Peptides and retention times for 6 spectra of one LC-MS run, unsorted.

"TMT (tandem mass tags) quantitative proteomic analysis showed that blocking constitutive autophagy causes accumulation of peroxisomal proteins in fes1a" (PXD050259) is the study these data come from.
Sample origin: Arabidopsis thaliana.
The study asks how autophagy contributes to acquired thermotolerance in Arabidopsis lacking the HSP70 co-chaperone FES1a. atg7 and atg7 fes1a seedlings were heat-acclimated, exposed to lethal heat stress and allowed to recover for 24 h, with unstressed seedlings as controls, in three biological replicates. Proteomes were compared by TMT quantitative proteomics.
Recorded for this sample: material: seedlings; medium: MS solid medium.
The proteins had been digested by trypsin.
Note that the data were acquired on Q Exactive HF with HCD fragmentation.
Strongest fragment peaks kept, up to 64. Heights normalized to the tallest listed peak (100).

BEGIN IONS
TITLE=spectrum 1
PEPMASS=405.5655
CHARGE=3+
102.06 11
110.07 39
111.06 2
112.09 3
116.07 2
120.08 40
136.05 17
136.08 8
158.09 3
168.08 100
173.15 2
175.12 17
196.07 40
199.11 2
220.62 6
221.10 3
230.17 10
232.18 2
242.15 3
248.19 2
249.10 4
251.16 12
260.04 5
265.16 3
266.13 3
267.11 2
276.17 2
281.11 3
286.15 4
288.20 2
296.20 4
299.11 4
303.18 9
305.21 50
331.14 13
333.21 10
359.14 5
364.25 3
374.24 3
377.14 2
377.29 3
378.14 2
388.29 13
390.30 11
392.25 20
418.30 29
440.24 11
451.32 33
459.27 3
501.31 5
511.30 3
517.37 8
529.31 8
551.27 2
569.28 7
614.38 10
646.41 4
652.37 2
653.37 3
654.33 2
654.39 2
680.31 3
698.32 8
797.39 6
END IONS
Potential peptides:
#1 (+304.21)-LVEEHQR [0.99]
Fragment assignments:
* 102.06 = immonium E
* 110.07 = immonium H
* 112.09 = immonium R-NH3
* 158.09 = y(1)-NH3
* 175.12 = y(1)
* 220.62 = y(3)^2
* 286.15 = y(2)-NH3
* 303.18 = y(2)
* 305.21 = whole tag
* 390.30 = a(1)
* 418.30 = b(1)
* 440.24 = y(3)
* 517.37 = b(2)
* 551.27 = y(4)-H2O
* 569.28 = y(4)
* 646.41 = b(3)
* 680.31 = y(5)-H2O
* 698.32 = y(5)
* 797.39 = y(6)
Retention time: 21.4 min

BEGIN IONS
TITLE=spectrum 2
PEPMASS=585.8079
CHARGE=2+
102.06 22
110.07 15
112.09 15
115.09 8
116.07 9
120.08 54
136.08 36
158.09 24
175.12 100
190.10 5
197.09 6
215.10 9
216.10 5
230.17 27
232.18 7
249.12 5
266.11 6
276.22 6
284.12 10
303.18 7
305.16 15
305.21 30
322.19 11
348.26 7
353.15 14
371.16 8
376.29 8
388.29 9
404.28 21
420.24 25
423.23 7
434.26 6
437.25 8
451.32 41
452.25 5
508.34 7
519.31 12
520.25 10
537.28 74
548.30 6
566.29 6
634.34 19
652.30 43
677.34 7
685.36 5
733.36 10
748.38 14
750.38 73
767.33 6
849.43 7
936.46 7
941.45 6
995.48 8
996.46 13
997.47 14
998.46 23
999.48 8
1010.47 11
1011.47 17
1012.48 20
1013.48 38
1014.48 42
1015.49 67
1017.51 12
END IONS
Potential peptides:
#1 (+304.21)-VDDNTFR [0.99]
Fragment assignments:
* 112.09 = immonium R-NH3
* 120.08 = immonium F
* 158.09 = y(1)-NH3
* 175.12 = y(1)
* 305.16 = y(2)-NH3
* 305.21 = whole tag
* 322.19 = y(2)
* 376.29 = a(1)
* 404.28 = b(1)
* 423.23 = y(3)
* 519.31 = b(2)
* 520.25 = y(4)-NH3
* 537.28 = y(4)
* 634.34 = b(3)
* 652.30 = y(5)
* 748.38 = b(4)
* 767.33 = y(6)
* 849.43 = b(5)
Retention time: 37.5 min

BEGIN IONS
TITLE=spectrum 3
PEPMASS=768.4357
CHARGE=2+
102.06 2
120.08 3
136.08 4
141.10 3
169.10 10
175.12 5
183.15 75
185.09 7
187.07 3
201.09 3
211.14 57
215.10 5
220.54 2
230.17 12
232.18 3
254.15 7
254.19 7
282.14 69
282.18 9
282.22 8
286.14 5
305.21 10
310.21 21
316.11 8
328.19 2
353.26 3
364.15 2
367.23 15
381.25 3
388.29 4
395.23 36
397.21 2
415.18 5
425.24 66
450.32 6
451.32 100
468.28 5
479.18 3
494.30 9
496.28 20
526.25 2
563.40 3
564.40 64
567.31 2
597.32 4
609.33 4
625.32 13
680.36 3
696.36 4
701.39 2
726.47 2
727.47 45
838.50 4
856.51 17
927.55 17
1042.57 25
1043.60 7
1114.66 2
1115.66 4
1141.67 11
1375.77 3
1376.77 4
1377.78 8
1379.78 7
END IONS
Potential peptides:
#1 (+42.01)-AAPIVDAEYLK(+304.21) [0.99]
Fragment assignments:
* 102.06 = immonium E
* 136.08 = immonium Y
* 141.10 = internal AP-CO
* 169.10 = internal AP
* 183.15 = internal PI-CO
* 185.09 = b(2)
* 187.07 = internal DA
* 201.09 = internal AE
* 211.14 = internal PI
* 215.10 = internal VD
* 254.15 = a(3)
* 282.14 = b(3)
* 282.18 = internal API
* 286.14 = internal VDA
* 305.21 = whole tag
* 310.21 = internal PIV
* 316.11 = internal DAE
* 328.19 = internal IVD
* 364.15 = internal AEY
* 367.23 = a(4)
* 381.25 = internal APIV
* 395.23 = b(4)
* 415.18 = internal VDAE
* 425.24 = internal PIVD
* 451.32 = y(1)
* 479.18 = internal DAEY
* 494.30 = b(5)
* 496.28 = internal PIVDA
* 564.40 = y(2)
* 609.33 = b(6)
* 625.32 = internal PIVDAE
* 680.36 = b(7)
* 727.47 = y(3)
* 838.50 = y(4)-H2O
* 856.51 = y(4)
* 927.55 = y(5)
* 1042.57 = y(6)
Retention time: 76.5 min

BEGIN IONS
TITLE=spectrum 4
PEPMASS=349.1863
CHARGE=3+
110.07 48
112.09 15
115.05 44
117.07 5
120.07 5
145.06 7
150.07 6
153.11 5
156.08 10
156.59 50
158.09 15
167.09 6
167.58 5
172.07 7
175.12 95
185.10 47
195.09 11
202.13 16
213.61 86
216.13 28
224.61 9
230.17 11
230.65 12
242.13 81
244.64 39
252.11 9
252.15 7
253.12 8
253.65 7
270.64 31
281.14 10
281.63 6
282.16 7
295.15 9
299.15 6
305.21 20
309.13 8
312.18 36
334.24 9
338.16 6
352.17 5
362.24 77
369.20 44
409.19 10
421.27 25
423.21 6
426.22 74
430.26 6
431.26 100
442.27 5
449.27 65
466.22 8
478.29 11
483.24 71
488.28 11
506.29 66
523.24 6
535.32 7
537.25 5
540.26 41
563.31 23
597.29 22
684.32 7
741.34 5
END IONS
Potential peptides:
#1 (+304.21)-GSGGGGGHR [0.99]
Fragment assignments:
* 110.07 = immonium H
* 112.09 = immonium R-NH3
* 115.05 = internal GG
* 117.07 = internal SG-CO
* 145.06 = internal SG
* 156.59 = y(2)^2
* 158.09 = y(1)-NH3
* 167.09 = internal GH-CO
* 172.07 = internal GGG
* 175.12 = y(1)
* 185.10 = y(3)^2
* 195.09 = internal GH
* 213.61 = y(4)^2
* 242.13 = y(5)^2
* 252.11 = internal GGH
* 270.64 = y(6)^2
* 295.15 = y(2)-NH3
* 299.15 = y(7)^2
* 305.21 = whole tag
* 309.13 = internal GGGH
* 312.18 = y(2)
* 334.24 = a(1)
* 352.17 = y(3)-NH3
* 362.24 = b(1)
* 369.20 = y(3)
* 409.19 = y(4)-NH3
* 421.27 = a(2)
* 426.22 = y(4)
* 431.26 = b(2)-H2O
* 449.27 = b(2)
* 466.22 = y(5)-NH3
* 478.29 = a(3)
* 483.24 = y(5)
* 488.28 = b(3)-H2O
* 506.29 = b(3)
* 523.24 = y(6)-NH3
* 535.32 = a(4)
* 540.26 = y(6)
* 563.31 = b(4)
* 597.29 = y(7)
* 684.32 = y(8)
Retention time: 8.4 min

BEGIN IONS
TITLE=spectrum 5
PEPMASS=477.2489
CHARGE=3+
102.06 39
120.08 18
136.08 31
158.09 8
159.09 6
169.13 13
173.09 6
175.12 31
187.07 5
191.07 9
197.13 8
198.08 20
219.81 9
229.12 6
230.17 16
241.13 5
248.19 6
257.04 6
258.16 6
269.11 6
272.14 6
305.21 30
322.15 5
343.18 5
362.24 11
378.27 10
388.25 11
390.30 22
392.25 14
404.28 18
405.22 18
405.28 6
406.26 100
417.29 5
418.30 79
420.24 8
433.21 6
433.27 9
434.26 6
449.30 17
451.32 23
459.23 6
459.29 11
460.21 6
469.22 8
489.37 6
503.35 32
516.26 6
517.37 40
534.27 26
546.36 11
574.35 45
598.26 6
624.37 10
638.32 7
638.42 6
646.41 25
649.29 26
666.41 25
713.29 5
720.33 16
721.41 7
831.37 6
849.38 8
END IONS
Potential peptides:
#1 (+304.21)-IVEADEFM(+15.99)R [0.99]
Fragment assignments:
* 102.06 = immonium E
* 120.08 = immonium F
* 158.09 = y(1)-NH3
* 175.12 = y(1)
* 258.16 = y(2)-CH4SO
* 305.21 = whole tag
* 322.15 = y(2)
* 390.30 = a(1)
* 405.22 = y(3)-CH4SO
* 418.30 = b(1)
* 469.22 = y(3)
* 489.37 = a(2)
* 517.37 = b(2)
* 534.27 = y(4)-CH4SO
* 598.26 = y(4)
* 646.41 = b(3)
* 649.29 = y(5)-CH4SO
* 713.29 = y(5)
* 720.33 = y(6)-CH4SO
Retention time: 55.8 min

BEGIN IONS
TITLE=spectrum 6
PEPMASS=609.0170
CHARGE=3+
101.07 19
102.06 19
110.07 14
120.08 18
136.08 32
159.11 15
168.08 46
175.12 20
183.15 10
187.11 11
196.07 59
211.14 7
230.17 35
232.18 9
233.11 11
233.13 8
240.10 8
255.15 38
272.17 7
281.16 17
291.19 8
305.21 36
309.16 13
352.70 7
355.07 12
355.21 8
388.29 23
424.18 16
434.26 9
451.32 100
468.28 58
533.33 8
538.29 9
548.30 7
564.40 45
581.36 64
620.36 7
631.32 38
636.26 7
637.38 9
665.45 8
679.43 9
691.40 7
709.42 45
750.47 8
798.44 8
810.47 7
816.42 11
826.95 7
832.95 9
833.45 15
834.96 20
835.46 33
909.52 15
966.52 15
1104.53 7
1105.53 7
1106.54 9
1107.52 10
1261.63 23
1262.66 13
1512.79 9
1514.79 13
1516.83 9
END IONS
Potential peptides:
#1 (+304.21)-QRDELEADLK(+304.21) [0.98]
Fragment assignments:
* 101.07 = immonium Q
* 102.06 = immonium E
* 305.21 = whole tag
* 352.70 = b(3)^2
* 451.32 = y(1)
* 538.29 = b(6)^2
* 564.40 = y(2)
* 631.32 = b(8)^2
* 679.43 = y(3)
* 750.47 = y(4)
* 816.42 = b(4)-NH3
* 1261.63 = b(8)
Retention time: 48.3 min